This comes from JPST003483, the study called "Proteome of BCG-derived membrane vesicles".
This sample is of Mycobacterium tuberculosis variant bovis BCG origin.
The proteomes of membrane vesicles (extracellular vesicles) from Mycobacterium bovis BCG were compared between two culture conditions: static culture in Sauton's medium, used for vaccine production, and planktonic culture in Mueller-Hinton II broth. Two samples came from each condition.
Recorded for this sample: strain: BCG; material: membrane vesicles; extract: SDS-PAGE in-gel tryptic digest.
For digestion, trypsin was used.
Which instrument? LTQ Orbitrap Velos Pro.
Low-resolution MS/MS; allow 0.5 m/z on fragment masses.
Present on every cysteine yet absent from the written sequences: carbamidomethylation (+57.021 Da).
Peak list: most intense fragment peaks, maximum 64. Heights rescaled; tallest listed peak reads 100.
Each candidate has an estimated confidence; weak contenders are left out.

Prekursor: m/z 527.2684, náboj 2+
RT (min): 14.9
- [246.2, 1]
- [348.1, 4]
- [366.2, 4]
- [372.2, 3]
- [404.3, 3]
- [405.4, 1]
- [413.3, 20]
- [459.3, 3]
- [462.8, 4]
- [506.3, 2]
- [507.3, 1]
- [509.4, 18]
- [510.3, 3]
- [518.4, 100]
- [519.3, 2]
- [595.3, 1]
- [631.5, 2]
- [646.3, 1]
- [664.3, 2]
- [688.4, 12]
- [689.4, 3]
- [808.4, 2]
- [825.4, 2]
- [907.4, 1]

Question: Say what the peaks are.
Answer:
- 372.2: y3
- 459.3: y4
- 631.5: y6
- 688.4: y7
- 413.3: y8^2+
- 462.8: y9^2+
- 366.2: b3
- 595.3: b6
- 404.3: y8-H2O^2+
- 348.1: b3-H2O
- 506.3: b5-H2O
- 664.3: b7-H2O
- 518.4: precursor-H2O^2+
- 689.4: y7 13C

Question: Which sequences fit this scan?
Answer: EVHGTASPQK (confidence 0.99)

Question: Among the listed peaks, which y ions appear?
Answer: y3, y4, y6, y7, y8 and y9.

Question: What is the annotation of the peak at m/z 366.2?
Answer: m/z 366.2 corresponds to b3, i.e. the first 3 residues (EVH), charge 1+.

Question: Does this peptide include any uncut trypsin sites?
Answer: There are none.